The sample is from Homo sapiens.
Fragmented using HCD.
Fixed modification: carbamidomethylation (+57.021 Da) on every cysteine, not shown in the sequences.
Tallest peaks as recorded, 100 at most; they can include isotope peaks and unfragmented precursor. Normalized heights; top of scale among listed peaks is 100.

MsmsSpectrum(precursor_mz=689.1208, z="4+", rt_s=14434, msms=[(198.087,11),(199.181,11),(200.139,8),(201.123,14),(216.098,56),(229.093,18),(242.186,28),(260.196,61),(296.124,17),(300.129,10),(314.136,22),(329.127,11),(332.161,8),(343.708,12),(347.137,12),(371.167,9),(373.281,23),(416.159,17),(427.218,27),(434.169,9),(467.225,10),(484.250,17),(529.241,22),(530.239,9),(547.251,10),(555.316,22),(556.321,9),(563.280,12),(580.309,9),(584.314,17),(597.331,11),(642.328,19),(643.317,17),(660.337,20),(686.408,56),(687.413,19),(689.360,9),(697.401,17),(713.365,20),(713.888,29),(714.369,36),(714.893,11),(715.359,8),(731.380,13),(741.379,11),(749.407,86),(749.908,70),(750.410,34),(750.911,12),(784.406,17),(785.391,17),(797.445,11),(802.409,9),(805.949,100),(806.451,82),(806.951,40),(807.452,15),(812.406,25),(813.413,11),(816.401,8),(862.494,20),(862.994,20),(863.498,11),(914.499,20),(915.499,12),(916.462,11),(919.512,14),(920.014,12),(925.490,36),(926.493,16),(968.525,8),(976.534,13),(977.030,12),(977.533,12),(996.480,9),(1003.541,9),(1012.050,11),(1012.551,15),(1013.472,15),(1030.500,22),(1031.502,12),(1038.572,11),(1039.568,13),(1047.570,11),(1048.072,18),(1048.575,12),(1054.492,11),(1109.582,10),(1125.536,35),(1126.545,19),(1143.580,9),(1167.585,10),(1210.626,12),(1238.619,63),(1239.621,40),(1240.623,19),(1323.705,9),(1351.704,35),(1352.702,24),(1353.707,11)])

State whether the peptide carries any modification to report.
No reportable modification.

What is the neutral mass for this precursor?
Neutral mass = 4 × (m/z − 1.00728) = 2752.454 Da.

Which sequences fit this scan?
NTMSLLAANNLLAGLRGEPMPSELKL, 99%

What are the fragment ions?
198.087 (b2-H2O+), 201.123 (internal SL), 216.098 (b2+), 229.093 (internal NN), 242.186 (y2-H2O+), 260.196 (y2+), 296.124 (internal PSE-H2O), 300.129 (internal ANN), 314.136 (internal PSE), 329.127 (b3-H2O+), 332.161 (internal MSL), 343.708 (y6++), 347.137 (b3+), 371.167 (internal AANN), 373.281 (y3+), 416.159 (b4-H2O+), 427.218 (internal PSEL), 434.169 (b4+), 529.241 (b5-H2O+), 547.251 (b5+), 555.316 (internal PSELK), 556.321 (internal PSELK iso1), 642.328 (b6-H2O+), 643.317 (b6-NH3+), 660.337 (b6+), 686.408 (y6+), 687.413 (y6+ iso1), 713.365 (b7-H2O+), 713.888 (y13++), 731.380 (b7+), 749.407 (y14++), 749.908 (y14++ iso1), 750.410 (y14++ iso2), 750.911 (y14++ iso3), 784.406 (b8-H2O+), 785.391 (b8-NH3+), 802.409 (b8+), 805.949 (y15++), 806.451 (y15++ iso1), 806.951 (y15++ iso2), 807.452 (y15++ iso3), 862.494 (y16++), 862.994 (y16++ iso1), 863.498 (y16++ iso2), 914.499 (y8+), 915.499 (y8+ iso1), 916.462 (b9+), 919.512 (y17++), 920.014 (y17++ iso1), 976.534 (y18++), 977.030 (y18++ iso1), 977.533 (y18++ iso2), 1003.541 (y19-NH3++), 1012.050 (y19++), 1012.551 (y19++ iso1), 1013.472 (b10-NH3+), 1030.500 (b10+), 1031.502 (b10+ iso1), 1038.572 (y20-H2O++), 1047.570 (y20++), 1048.072 (y20++ iso1), 1048.575 (y20++ iso2), 1143.580 (b11+)

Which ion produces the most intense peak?
Peak at m/z 805.949, assigned y15++: the last 15 residues (LAGLRGEPMPSELKL), charge 2+.

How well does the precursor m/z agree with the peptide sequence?
The calculated m/z is 689.1227, so the error is -2.7 ppm.

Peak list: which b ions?
b2, b3, b4, b5, b6, b7, b8, b9, b10 and b11.

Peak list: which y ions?
y2, y3, y6, y8, y13, y14, y15, y16, y17, y18, y19 and y20.